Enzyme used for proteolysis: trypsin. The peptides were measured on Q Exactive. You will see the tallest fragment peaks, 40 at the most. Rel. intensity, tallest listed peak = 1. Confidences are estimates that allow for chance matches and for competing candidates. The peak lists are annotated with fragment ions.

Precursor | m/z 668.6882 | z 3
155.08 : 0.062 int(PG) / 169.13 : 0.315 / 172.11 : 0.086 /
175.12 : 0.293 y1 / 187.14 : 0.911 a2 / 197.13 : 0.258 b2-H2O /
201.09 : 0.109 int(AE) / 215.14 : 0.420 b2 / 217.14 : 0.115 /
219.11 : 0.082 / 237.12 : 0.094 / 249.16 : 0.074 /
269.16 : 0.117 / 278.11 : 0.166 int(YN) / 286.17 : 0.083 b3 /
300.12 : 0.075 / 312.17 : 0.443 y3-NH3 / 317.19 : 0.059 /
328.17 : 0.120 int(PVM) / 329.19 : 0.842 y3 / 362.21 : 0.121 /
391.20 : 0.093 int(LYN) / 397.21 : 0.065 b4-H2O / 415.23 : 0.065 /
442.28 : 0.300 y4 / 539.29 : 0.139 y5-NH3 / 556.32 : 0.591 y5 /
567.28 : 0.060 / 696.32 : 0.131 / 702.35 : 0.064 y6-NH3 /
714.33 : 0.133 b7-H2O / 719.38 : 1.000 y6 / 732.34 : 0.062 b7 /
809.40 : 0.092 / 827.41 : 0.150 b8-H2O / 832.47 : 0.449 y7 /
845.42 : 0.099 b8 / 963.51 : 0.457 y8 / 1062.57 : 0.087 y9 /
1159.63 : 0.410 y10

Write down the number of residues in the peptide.
It has 18 residues.

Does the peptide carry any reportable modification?
No.

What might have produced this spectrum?
- TIAESTELPVMLYNIPGR, probability 99%

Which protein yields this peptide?
4-hydroxy-tetrahydrodipicolinate synthase (dapA, A0A0B6APH5), residues 123 to 140.

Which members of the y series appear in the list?
y1, y3, y4, y5, y6, y7, y8, y9 and y10.

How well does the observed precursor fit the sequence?
We calculate m/z 668.6872, so the error is +1.5 ppm.